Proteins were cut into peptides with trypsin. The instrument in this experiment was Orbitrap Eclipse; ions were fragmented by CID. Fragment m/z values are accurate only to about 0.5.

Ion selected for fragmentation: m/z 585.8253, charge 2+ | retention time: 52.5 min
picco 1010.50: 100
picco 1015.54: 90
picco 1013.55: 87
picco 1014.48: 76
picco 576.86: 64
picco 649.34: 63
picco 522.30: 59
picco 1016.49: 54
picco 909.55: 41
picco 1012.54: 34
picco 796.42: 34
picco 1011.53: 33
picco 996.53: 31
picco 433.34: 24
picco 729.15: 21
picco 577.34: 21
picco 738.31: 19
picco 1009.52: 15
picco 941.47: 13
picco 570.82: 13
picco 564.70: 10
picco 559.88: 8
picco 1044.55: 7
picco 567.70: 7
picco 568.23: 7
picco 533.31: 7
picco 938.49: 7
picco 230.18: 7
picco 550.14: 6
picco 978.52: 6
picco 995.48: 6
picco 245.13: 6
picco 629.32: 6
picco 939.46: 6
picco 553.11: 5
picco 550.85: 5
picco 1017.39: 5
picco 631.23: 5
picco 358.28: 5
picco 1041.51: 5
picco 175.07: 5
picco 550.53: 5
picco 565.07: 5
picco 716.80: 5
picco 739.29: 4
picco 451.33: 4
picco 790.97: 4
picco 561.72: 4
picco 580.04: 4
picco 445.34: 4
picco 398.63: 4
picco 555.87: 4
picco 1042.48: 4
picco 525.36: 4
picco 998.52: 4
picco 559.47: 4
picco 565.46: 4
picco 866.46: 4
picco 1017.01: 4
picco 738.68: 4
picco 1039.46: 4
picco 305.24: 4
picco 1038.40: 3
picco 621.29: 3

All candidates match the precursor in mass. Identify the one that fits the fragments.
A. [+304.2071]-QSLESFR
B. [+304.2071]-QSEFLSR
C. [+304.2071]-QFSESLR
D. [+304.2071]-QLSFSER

(B)
A count of matched b and y ions gives 4 for A, 8 for B, 6 for C and 4 for D.

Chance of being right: 0.98
Marked peaks:
ion	m/z
p-18^2	576.86
b3	649.34
y4	522.30
b5	909.55
b4	796.42
b6	996.53
b1	433.34
y6	738.31
b6-18	978.52
y2-17	245.13
y3-17	358.28
y1	175.07
a3	621.29